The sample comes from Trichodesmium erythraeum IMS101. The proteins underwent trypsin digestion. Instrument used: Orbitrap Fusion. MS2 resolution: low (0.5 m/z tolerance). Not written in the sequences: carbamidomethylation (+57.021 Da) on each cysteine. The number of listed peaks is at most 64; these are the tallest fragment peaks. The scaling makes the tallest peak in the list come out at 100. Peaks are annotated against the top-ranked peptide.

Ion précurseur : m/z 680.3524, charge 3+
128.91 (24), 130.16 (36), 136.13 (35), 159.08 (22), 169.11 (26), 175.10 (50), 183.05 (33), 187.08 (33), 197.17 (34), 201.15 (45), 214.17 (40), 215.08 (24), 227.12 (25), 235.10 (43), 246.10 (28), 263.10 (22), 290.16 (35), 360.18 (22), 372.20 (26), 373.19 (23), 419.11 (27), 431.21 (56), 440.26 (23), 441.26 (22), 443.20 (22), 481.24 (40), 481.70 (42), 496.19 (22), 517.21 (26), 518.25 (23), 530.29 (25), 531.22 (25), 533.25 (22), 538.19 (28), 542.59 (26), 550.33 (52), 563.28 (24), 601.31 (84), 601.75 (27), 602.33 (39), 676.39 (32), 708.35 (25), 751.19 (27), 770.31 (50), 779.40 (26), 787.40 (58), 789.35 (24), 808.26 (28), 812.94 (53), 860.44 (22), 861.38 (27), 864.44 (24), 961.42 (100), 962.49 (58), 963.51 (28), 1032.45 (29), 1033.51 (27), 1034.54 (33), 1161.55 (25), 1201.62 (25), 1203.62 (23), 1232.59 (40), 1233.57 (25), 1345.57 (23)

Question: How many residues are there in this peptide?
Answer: The peptide has 18 residues.

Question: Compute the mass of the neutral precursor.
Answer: It is 2038.035 Da, since (m/z − 1.00728) × 3 gives that value.

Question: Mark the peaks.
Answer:
175.10	y1
227.12	y3++
550.33	y4
864.44	y7
961.42	y8
481.24	y8++
1032.45	y9
517.21	y9++
1161.55	y10
1345.57	y12
533.25	y4-NH3
372.20	b3-NH3
443.20	b4-NH3
860.44	b8-H2O
861.38	b8-NH3
214.17	a2
779.40	a7
789.35	y6-H2O or b7-H2O
1232.59	y11 or b12
136.13	Imm-Y
962.49	y8 isotope

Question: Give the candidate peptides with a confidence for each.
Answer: QIFAAYLAEAPGKEPFMR
Confidence in the match: 99%
Runners-up: none close

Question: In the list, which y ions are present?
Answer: y1, y3, y4, y7, y8, y9, y10 and y12.